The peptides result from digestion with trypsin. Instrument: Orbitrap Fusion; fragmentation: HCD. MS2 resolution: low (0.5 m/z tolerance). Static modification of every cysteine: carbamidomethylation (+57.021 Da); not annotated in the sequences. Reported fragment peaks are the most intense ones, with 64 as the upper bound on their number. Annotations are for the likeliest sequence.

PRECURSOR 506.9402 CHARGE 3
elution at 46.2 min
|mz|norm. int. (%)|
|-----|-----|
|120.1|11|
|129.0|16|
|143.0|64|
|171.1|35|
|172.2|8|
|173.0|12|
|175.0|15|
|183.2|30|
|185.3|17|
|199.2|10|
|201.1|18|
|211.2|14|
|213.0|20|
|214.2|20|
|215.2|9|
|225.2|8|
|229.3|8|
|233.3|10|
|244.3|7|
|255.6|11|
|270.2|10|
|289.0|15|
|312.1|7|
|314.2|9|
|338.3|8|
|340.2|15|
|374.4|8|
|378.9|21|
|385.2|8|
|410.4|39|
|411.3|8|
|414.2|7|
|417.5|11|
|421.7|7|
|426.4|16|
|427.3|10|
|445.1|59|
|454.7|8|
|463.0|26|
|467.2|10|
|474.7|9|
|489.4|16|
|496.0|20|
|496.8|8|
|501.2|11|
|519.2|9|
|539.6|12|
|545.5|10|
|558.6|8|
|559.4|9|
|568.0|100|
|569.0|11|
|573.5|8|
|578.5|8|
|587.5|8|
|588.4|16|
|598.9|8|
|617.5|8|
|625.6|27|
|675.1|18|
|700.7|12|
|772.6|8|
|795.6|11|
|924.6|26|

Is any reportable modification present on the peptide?
Nope.

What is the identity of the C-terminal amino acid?
That is arginine (R).

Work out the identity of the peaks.
y1 +R (175.0); y4 +HGG (426.4); y9 (924.6); y9²⁺ (463.0); y10²⁺ +I (519.2); y11²⁺ +P (568.0); y12²⁺ +D (625.6); y12³⁺ (417.5); y13²⁺ +V (675.1); b2 +AV (171.1); b3 +V (270.2); b4 +D (385.2); a2 (143.0); y8 or b8 (795.6); precursor-H2O³⁺ (501.2)

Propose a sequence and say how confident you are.
AVVDPIEANALHGGR, 99%